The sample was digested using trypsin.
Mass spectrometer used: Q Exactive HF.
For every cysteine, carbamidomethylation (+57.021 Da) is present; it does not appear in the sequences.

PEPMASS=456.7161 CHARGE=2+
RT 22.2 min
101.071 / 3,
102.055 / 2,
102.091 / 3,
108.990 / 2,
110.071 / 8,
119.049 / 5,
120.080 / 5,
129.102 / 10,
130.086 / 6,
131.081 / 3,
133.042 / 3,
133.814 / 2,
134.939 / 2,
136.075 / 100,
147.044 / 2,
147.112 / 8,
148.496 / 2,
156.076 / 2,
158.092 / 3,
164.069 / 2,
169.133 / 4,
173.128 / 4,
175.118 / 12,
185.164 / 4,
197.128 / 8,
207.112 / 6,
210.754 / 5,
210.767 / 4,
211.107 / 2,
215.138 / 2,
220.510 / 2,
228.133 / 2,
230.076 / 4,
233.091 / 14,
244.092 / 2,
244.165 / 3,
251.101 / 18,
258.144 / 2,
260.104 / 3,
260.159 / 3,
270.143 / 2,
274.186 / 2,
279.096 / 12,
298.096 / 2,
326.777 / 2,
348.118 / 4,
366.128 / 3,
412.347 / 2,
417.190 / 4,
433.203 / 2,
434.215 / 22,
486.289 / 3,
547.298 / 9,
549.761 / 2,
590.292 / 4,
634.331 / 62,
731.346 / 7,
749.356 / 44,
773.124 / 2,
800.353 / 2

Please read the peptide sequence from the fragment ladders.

The precursor m/z of 456.7161 at charge 2+ translates to a neutral mass of 911.418 Da.

From a start of water plus a proton (19.018), the y ions read from the C-terminal end:
y1 175.118: +156.100 = R
y2 274.186: +99.068 = V
y3 434.215: +160.029 = C(+57.02)
y4 547.298: +113.083 = L/I
y5 634.331: +87.033 = S
y6 749.356: +115.025 = D
Last y -> MH+ (whole peptide): 163.07 = Y

b series, N-terminal end first, starting from the mass of a proton (1.007):
b2 279.096: +278.089 = a gap that may be D + Y, or M + M(+15.99) (this step gives no order)
b3 366.128: +87.032 = S

Answer: the peptide is YDSICVR, with calculated mass 911.417 Da. Telling L from I takes more than these masses.

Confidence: 99%
Annotation:
133.04,imm(C(cam))
136.08,imm(Y)
158.09,y1-17
175.12,y1
251.10,a2
260.10,int CV
274.19,y2
279.10,b2
348.12,b3-18
366.13,b3
417.19,y3-17
434.22,y3
547.30,y4
634.33,y5
731.35,y6-18
749.36,y6